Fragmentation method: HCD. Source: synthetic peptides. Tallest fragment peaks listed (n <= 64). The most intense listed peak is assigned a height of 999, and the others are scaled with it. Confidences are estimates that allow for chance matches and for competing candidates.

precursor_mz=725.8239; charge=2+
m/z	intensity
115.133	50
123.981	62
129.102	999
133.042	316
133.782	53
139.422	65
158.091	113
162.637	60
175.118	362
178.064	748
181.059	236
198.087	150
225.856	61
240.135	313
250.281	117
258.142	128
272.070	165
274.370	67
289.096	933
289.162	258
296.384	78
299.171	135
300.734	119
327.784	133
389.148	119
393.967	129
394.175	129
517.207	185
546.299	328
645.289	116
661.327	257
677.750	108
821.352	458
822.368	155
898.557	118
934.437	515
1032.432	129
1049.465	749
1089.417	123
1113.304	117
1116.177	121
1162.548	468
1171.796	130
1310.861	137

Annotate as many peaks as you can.
y1 +R (175.12) | y2 +N (289.16) | y4 +KE (546.30) | y5 +D (661.33) | y6 +C(+57.02) (821.35) | y7 +I (934.44) | y8 +D (1049.47) | y9 +I (1162.55) | b2 +C(+57.02)Q (289.10) | b4 +ID (517.21) | y1-NH3 (158.09) | y8-NH3 (1032.43) | b2-NH3 (272.07) | a1 (133.04) | int KE-H2O (240.14) | int KE (258.14) | int DIC(+57.02) (389.15)

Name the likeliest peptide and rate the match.
C(+57.02)QIDIC(+57.02)DKENR
Reliability: very high, 99%
Could also be: none close

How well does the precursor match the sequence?
Referenced to the computed m/z of 725.8243, the error is -0.6 ppm.

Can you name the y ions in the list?
y1, y2, y4, y5, y6, y7, y8 and y9.